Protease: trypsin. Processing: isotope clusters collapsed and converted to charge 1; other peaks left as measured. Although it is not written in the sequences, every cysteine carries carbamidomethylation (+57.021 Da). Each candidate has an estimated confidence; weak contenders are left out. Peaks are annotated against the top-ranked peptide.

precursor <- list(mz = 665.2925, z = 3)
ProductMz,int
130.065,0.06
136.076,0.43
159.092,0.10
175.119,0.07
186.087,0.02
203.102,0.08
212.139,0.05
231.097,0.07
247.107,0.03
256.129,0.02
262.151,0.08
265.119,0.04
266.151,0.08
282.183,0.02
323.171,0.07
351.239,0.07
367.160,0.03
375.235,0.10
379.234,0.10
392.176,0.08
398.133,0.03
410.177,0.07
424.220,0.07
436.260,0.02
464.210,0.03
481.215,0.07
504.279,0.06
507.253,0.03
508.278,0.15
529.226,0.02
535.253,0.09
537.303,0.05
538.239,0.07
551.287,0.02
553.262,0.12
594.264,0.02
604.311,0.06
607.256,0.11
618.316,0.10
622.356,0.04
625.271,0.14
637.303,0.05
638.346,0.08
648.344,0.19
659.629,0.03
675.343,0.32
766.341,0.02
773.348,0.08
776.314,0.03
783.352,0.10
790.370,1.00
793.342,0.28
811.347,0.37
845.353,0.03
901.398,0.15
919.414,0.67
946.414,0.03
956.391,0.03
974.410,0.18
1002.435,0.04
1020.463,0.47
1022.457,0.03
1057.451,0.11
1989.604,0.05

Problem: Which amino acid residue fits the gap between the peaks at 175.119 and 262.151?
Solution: Gap of 87.032 observed, consistent with residue mass 87.032 for serine (S).

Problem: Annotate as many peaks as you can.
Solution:
ion	m/z
y1	175.119
y2	262.151
y3	375.235
y4	504.279
y5	618.316
y6	675.343
y7	790.370
y8	919.414
y9	1020.463
b2	186.087
b4	410.177
b5	481.215
b6	538.239
b7	625.271
b8	811.347
b9	974.410
y7-NH3	773.348
y8-H2O	901.398
y9-H2O	1002.435
b7-H2O	607.256
b8-H2O	793.342
b9-H2O	956.391
b10-H2O	1057.451
b10-H2O++	529.226
a8	783.352
a9	946.414
int TE-CO	203.102
int TE	231.097
int YT-H2O	247.107
int YT	265.119
immonium Y	136.076
immonium W	159.092

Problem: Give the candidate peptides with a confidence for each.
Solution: NASHAGSWYTEN(+0.98)GNELSR
Posterior probability: 0.99
Other contenders: nothing close

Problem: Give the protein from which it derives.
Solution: Protein MEMO1 (LOC118281270, A0A9R0E0Y2, Spodoptera frugiperda), residues 5 to 22; it is shared, with other genes numbering 1.